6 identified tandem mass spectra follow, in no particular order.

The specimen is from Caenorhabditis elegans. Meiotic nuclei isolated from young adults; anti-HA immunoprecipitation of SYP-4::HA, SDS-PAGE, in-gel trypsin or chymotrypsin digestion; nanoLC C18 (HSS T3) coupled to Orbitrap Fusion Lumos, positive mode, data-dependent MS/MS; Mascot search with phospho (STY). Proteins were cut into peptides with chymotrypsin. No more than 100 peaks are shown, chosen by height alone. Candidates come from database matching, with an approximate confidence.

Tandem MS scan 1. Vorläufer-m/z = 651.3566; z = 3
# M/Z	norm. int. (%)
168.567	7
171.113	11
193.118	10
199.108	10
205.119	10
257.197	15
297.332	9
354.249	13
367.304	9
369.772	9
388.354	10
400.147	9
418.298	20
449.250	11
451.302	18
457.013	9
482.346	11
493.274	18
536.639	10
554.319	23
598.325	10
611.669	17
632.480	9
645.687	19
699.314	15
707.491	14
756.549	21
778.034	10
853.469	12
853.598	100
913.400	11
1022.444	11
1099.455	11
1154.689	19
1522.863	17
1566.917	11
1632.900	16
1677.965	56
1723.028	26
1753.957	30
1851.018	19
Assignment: TPGSQNNVDGEPPKKKKK
How sure: 90%
PTMs: none; Organism: Caenorhabditis elegans
Interpreted peaks:
a2	171.113
b2	199.108
y2-18	257.197
int PKK	354.249
int PPKK	451.302
int PKKK	482.346
precursor-17^3	645.687
int PPKKKK	707.491
y6	756.549
y7	853.598
b9	913.400
b11	1099.455
y10	1154.689
y16	1753.957
y17	1851.018

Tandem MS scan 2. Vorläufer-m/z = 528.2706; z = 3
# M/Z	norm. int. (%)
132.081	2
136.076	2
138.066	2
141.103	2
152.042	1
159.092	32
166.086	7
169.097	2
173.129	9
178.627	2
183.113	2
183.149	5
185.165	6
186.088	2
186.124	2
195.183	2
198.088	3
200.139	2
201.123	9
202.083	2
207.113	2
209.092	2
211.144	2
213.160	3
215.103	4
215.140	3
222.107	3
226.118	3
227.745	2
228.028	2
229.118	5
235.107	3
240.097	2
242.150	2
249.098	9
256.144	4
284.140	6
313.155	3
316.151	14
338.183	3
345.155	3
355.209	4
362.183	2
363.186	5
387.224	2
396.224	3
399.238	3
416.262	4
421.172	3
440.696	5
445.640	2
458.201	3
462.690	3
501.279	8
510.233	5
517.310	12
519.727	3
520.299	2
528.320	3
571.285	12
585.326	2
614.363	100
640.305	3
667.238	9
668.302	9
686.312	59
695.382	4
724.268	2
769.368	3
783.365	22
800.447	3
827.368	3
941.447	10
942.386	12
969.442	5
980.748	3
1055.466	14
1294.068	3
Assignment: DIREGDPWPTRQL
How sure: 99%
PTMs: none; Organism: Caenorhabditis elegans
Interpreted peaks:
imm. W	159.092
a2	201.123
b2	229.118
y2-18	242.150
int PW-28	256.144
int PW	284.140
int PTR	355.209
y3-17	399.238
y3	416.262
int REGD	458.201
y4	517.310
b5	571.285
y5	614.363
b6-18	668.302
b6	686.312
b7	783.365
y6	800.447
a8	941.447
b8	969.442

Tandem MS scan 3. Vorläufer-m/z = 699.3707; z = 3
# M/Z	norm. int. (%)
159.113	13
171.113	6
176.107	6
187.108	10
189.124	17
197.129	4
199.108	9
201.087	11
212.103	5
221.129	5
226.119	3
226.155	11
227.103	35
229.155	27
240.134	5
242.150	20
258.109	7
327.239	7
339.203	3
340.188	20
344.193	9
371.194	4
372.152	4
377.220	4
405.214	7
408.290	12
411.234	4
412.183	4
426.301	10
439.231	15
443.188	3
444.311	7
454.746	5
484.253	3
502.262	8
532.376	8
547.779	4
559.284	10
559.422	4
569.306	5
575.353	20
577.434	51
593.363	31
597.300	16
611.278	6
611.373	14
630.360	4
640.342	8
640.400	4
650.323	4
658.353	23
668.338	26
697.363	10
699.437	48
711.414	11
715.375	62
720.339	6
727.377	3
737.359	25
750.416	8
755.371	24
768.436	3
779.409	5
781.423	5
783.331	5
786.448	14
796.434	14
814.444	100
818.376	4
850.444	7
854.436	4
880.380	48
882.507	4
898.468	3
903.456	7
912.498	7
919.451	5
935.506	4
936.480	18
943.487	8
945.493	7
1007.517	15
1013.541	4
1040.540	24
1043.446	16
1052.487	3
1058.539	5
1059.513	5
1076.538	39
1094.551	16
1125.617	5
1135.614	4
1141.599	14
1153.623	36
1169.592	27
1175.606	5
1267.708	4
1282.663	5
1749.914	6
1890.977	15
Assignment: KNTSAGVGVPELPKNAGEASVA
How sure: 90%
PTMs: none; Organism: Caenorhabditis elegans
Interpreted peaks:
y2-18	171.113
y2	189.124
b2-17	226.119
int AGE	258.109
int PEL	340.188
b3	344.193
int NAGE	372.152
int PKNA	411.234
b5-18	484.253
b5	502.262
b6	559.284
int PKNAGE	597.300
a7	630.360
b7-18	640.342
b7	658.353
b8-18	697.363
b8	715.375
a9	786.448
b9-18	796.434
b9	814.444
y10	943.487
b20-18^2	945.493
b11	1040.540
b12-18	1135.614
b12	1153.623
y13	1282.663
b18	1749.914

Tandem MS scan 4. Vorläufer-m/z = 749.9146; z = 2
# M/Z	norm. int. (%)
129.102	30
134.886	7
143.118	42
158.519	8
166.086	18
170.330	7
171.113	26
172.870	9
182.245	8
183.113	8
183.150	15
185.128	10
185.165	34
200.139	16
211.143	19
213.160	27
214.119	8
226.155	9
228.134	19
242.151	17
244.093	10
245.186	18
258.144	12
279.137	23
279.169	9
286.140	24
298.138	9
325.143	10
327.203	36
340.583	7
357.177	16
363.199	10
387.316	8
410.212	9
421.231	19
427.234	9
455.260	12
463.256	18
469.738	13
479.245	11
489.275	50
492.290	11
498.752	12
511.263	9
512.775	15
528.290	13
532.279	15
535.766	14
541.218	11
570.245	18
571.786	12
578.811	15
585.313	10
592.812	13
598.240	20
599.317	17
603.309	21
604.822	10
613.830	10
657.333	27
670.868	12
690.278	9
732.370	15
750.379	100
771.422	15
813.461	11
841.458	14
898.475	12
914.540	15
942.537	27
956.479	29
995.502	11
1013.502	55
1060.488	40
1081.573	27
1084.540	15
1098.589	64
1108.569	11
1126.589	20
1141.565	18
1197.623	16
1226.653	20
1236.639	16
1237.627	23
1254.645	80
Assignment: QRKDELADGIAGIL
How sure: 99%
PTMs: none; Organism: Caenorhabditis elegans
Interpreted peaks:
int GIA	242.151
int ADG	244.093
y2	245.186
int DGI	286.140
int LADG	357.177
b7^2	421.231
b8-18^2	469.738
b4-17	511.263
b4	528.290
b11^2	599.317
b5	657.333
a7	813.461
b7	841.458
b8	956.479
b9	1013.502
a10	1098.589
b10-18	1108.569
b10	1126.589
b11	1197.623
a12	1226.653
b12-18	1236.639
b12-17	1237.627
b12	1254.645

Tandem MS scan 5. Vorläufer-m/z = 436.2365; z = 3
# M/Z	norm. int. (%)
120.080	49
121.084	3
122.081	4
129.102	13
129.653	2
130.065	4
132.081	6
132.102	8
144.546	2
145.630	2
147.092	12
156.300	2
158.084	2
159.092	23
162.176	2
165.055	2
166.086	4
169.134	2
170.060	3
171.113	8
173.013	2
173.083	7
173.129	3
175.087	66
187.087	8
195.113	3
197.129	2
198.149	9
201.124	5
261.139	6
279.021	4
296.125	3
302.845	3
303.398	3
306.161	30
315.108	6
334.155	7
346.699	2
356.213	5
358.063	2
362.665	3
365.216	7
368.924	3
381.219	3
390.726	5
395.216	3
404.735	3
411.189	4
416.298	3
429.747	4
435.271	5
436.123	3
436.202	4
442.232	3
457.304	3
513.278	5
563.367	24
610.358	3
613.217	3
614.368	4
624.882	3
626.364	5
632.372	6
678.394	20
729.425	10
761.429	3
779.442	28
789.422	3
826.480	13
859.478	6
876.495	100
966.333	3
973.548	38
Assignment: FWPPTDKIRF
How sure: 99%
PTMs: none; Organism: Caenorhabditis elegans
Interpreted peaks:
imm. F	120.080
imm. F iso1	121.084
imm. W	159.092
y1	166.086
int PP	195.113
a2	306.161
b2	334.155
y6-18^2	381.219
int PPTD	411.189
y7-18^2	429.747
int PTDK	442.232
y4	563.367
y5	678.394
y6-18	761.429
y6	779.442
y7	876.495
y8	973.548

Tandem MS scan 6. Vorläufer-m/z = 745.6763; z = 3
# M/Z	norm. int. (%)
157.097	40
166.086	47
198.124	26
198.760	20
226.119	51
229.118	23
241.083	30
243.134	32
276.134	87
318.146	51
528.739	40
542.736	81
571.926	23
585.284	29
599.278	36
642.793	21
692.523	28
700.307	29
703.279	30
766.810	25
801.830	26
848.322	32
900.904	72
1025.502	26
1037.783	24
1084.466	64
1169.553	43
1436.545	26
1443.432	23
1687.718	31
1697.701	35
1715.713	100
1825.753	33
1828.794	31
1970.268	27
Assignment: C(+57.02)EDAARFPHISDSDGGLIQF
How sure: 90%
PTMs: carbamidomethylation on C1; Organism: Caenorhabditis elegans
Interpreted peaks:
y1	166.086
y2-18	276.134
b9^2	542.736
b10^2	599.278
b11^2	642.793
b12^2	700.307
b6	703.279
b9	1084.466
a16	1687.718
b16-18	1697.701
b16	1715.713
b17	1828.794